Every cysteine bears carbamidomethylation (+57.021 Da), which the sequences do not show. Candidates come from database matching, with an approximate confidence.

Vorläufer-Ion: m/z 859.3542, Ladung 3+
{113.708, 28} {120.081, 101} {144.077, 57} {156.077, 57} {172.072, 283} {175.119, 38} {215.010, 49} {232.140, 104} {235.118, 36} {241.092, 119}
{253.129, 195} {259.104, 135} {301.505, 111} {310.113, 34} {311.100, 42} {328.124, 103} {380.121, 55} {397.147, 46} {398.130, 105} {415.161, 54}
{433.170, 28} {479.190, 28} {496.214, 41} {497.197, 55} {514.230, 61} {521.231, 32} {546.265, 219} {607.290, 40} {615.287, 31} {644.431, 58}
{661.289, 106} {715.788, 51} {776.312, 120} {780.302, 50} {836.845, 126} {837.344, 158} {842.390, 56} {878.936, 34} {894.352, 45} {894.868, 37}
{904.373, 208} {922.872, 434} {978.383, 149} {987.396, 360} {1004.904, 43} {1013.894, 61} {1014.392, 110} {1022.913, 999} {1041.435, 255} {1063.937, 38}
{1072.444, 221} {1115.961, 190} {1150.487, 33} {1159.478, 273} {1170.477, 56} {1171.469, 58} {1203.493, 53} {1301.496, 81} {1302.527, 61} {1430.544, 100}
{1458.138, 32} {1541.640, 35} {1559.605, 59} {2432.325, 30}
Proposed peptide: NGSSSVAEGDIEEMEHQDDGQEGR [high]
Modifications: none; Chemical formula: C99H154N32O47S; Monoisotopic mass: 2575.0365 Da; Mass error: +1.7 ppm; Share of listed intensity explained: 76%; Residues the ladder does not order: N1-G2, E13-M14, G20-E22
Annotation:
a2+: 144.077
b2+: 172.072
y1+: 175.119
y2+: 232.140
b3-H2O+: 241.092
b3+: 259.104
b4-H2O+: 328.124
b5-H2O+: 415.161
b5+: 433.170
b6-H2O+: 514.230
y5+: 546.265
y6+: 661.289
y12++: 715.788
y7+: 776.312
y13++: 780.302
b16++: 836.845
b16++ isotope: 837.344
y15++: 894.352
b10+: 904.373
y16++: 922.872
y17-H2O++: 978.383
y17++: 987.396
y18-H2O++: 1013.894
y18-NH3++: 1014.392
y18++: 1022.913
y9+: 1041.435
y19-NH3++: 1063.937
y19++: 1072.444
y20++: 1115.961
y21-H2O++: 1150.487
y21++: 1159.478
y10+: 1170.477
y12+: 1430.544
y13+: 1559.605

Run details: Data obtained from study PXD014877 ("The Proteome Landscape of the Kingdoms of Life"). enzyme=trypsin. The peptide ions were fragmented by HCD; the mass spectrometer was Q Exactive.